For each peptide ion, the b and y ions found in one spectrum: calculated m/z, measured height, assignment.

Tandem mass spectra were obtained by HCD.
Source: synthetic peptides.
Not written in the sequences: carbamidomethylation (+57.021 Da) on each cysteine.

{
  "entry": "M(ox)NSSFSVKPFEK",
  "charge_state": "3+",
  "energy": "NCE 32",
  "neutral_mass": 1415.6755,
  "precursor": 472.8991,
  "peakList": [[147.113, 23, "y(1)"], [260.642, 11, "y(4)++"], [262.086, 12, "b(2)"], [276.155, 15, "y(2)"], [324.689, 6, "y(5)++"], [349.118, 3, "b(3)"], [374.224, 3, "y(6)++"], [417.740, 21, "y(7)++"], [423.224, 12, "y(3)"], [436.150, 2, "b(4)"], [491.274, 22, "y(8)++"], [520.277, 100, "y(4)"], [534.790, 16, "y(9)++"], [578.306, 18, "y(10)++"], [635.327, 4, "y(11)++"], [648.372, 25, "y(5)"], [747.440, 10, "y(6)"], [834.472, 22, "y(7)"], [981.540, 6, "y(8)"], [1068.572, 2, "y(9)"]]
}

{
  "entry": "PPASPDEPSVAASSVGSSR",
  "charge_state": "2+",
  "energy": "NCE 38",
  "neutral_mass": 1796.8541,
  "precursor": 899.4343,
  "peakList": [[175.119, 8, "y(1)"], [195.113, 14, "b(2)"], [262.151, 2, "y(2)"], [266.150, 24, "b(3)"], [349.183, 2, "y(3)"], [353.182, 38, "b(4)"], [406.204, 9, "y(4)"], [505.273, 4, "y(5)"], [552.786, 4, "y(12)++"], [565.262, 19, "b(6)"], [592.305, 6, "y(6)"], [679.337, 12, "y(7)"], [694.304, 11, "b(7)"], [723.347, 5, "y(15)++"], [750.374, 15, "y(8)"], [766.863, 2, "y(16)++"], [821.411, 33, "y(9)"], [850.908, 6, "y(18)++"], [878.389, 3, "b(9)"], [920.480, 8, "y(10)"], [977.457, 3, "b(10)"], [1007.512, 12, "y(11)"], [1104.564, 100, "y(12)"], [1233.607, 33, "y(13)"], [1348.634, 9, "y(14)"], [1445.687, 33, "y(15)"], [1532.719, 8, "y(16)"], [1603.756, 5, "y(17)"], [1700.809, 2, "y(18)"]]
}

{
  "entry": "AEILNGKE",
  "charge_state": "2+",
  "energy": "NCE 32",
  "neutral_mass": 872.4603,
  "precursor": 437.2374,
  "peakList": [[148.060, 8, "y(1)"], [201.087, 100, "b(2)"], [276.155, 20, "y(2)"], [280.656, 3, "y(5)++"], [314.171, 15, "b(3)"], [333.177, 37, "y(3)"], [337.198, 3, "y(6)++"], [447.220, 65, "y(4)"], [560.304, 65, "y(5)"], [673.388, 52, "y(6)"], [802.430, 5, "y(7)"]]
}

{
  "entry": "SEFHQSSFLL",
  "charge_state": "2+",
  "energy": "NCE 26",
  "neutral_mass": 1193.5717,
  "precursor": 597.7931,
  "peakList": [[132.102, 29, "y(1)"], [217.082, 4, "b(2)"], [245.186, 33, "y(2)"], [402.170, 3, "b(7)++"], [475.704, 10, "b(8)++"], [501.209, 5, "b(4)"], [532.246, 8, "b(9)++"], [629.268, 9, "b(5)"], [716.300, 11, "b(6)"], [803.332, 23, "b(7)"], [950.400, 100, "b(8)"], [978.504, 3, "y(8)"], [1063.484, 45, "b(9)"]]
}

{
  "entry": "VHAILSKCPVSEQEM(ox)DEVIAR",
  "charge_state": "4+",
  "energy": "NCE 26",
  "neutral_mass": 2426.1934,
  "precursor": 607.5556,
  "peakList": [[175.119, 17, "y(1)"], [237.135, 40, "b(2)"], [246.156, 29, "y(2)"], [308.172, 17, "b(3)"], [359.240, 100, "y(3)"], [421.256, 9, "b(4)"], [425.210, 17, "y(7)++"], [455.252, 23, "b(8)++"], [458.309, 89, "y(4)"], [534.340, 14, "b(5)"], [553.313, 40, "b(10)++"], [575.948, 14, "b(15)+++"], [587.351, 34, "y(5)"], [596.829, 9, "b(11)++"], [657.305, 9, "b(17)+++"], [661.350, 26, "b(12)++"], [702.378, 89, "y(6)"], [725.380, 51, "b(13)++"], [759.859, 6, "y(13)++"], [789.901, 63, "b(14)++"], [849.413, 26, "y(7)"], [863.419, 20, "b(15)++"], [909.497, 6, "b(8)"], [920.932, 17, "b(16)++"], [978.456, 6, "y(8)"], [985.453, 20, "b(17)++"]]
}

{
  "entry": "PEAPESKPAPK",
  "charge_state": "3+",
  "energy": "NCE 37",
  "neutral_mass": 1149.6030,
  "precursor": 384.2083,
  "peakList": [[147.113, 19, "y(1)"], [206.631, 6, "y(4)++"], [227.103, 65, "b(2)"], [244.166, 100, "y(2)"], [298.140, 43, "b(3)"], [315.203, 12, "y(3)"], [395.193, 3, "b(4)"], [412.255, 26, "y(4)"], [427.243, 10, "y(8)++"], [524.235, 4, "b(5)"], [540.350, 2, "y(5)"], [627.382, 9, "y(6)"], [756.425, 8, "y(7)"], [853.478, 4, "y(8)"]]
}